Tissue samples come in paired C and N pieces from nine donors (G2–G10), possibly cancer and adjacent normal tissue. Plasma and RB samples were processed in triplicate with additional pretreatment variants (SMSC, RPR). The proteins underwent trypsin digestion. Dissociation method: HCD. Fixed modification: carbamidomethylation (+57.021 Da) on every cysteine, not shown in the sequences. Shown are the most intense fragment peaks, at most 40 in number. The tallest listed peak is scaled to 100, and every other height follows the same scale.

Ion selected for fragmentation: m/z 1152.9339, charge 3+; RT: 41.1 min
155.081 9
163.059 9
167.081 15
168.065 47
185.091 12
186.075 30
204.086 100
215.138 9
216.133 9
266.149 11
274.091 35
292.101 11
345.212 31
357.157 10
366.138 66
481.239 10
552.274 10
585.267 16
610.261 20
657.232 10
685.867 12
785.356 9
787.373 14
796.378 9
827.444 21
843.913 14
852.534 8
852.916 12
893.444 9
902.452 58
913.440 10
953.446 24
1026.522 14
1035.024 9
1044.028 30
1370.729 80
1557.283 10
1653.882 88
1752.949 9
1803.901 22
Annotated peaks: y3 at 345.21, y13 at 1370.73, y13^2+ at 685.87, y16 at 1653.88, y16^2+ at 827.44, y17 at 1752.95, y32^2+ at 1557.28, b8 at 785.36, b10 at 953.45, b18^2+ at 796.38, b19^2+ at 852.92, b20 at 1803.90, b20^2+ at 902.45, b23^2+ at 1044.03, b18-H2O^2+ at 787.37, b19-H2O^2+ at 843.91, b20-H2O^2+ at 893.44, b23-H2O^2+ at 1035.02, PG internal at 155.08, PS-H2O internal at 167.08, PS internal at 185.09, SK internal at 216.13, PAP internal at 266.15, PGMA internal at 357.16, PGPTGA internal at 481.24, PGMALD internal at 585.27, PPSCPA internal at 610.26
ID: AGSKPPSCPAPGPTGAASIVPSVPGMALDLSQIPTK
Match probability: 60%
Neutral mass: 3455.780 Da